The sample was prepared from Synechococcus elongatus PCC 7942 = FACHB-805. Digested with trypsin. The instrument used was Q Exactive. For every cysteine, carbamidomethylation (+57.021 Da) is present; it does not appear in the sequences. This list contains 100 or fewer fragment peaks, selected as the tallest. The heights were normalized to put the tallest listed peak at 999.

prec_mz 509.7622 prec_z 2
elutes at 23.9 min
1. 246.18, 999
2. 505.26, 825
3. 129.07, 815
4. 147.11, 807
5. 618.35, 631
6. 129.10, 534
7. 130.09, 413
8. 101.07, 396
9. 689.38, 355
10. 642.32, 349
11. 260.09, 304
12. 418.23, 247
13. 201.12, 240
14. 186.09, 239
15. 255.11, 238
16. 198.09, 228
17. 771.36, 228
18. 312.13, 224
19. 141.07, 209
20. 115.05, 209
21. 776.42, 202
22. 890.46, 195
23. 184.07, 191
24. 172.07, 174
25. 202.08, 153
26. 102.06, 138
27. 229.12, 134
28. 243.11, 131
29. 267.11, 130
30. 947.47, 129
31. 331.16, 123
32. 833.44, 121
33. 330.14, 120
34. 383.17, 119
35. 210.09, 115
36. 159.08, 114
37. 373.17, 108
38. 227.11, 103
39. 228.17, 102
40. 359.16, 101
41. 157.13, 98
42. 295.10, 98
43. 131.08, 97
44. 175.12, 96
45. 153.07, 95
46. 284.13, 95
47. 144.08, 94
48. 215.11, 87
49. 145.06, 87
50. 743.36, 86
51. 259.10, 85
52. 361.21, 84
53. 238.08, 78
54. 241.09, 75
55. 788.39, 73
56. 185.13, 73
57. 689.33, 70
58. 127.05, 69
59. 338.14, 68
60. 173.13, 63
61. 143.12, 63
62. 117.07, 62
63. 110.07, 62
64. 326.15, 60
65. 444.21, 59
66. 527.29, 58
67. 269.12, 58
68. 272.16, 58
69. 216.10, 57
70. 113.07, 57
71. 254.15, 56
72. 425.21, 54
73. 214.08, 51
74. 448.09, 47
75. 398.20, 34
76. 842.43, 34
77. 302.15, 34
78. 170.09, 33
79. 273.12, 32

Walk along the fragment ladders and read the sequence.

Precursor neutral mass is 1017.510 Da (m/z 509.7622, charge state 2+).

y series read C-terminus first; origin at water plus a proton (19.018):
y1 147.11: +128.09 = K
y2 246.18: +99.07 = V
y3 361.21: +115.03 = D
y4 418.23: +57.02 = G
y5 505.26: +87.03 = S
y6 618.35: +113.09 = L/I
y7 689.38: +71.03 = A
y8 776.42: +87.04 = S
y9 833.44: +57.02 = G
y10 890.46: +57.02 = G
y11 947.47: +57.01 = G
Interval from the last y ion to the full peptide (MH+): 71.05 = A

Beginning at a proton (1.007), read the b ions from the N-terminus:
b 129.07: +128.06 = possibly Q, or A + G
b 186.09: +57.02 = G
b 243.11: +57.02 = G
b 330.14: +87.03 = S

Match: AGGGSALSGDVK, calculated mass 1017.509 Da. Caveat: nothing in these steps tells L from I.

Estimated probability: 0.99
Fragment annotation: a2 (101.07) | int(GG) (115.05) | int(GS-28) (117.07) | int(GS-18) (127.05) | b2 (129.07) | y1-18 (129.10) | y1-17 (130.09) | int(SA-28) (131.08) | int(SA-18) (141.07) | int(GS) (145.06) | y1 (147.11) | int(AL-28) (157.13) | int(SA) (159.08) | int(GGG) (172.07) | int(LS-28) (173.13) | int(GGS-18) (184.07) | int(AL) (185.13) | b3 (186.09) | int(GSA-18) (198.09) | int(LS) (201.12) | int(GGS) (202.08) | a4 (215.11) | int(GSA) (216.10) | y2-18 (228.17) | b4 (243.11) | y2 (246.18) | int(SAL-18) (254.15) | int(GGGS) (259.10) | int(SGD) (260.09) | int(SAL) (272.16) | int(GGSA) (273.12) | a5 (302.15) | b5-18 (312.13) | b5 (330.14) | int(SGDV) (359.16) | y3 (361.21) | int(LSGD) (373.17) | b6-18 (383.17) | y4 (418.23) | y5 (505.26) | y6 (618.35) | y7 (689.38) | y8 (776.42) | y9 (833.44) | y10 (890.46) | y11 (947.47)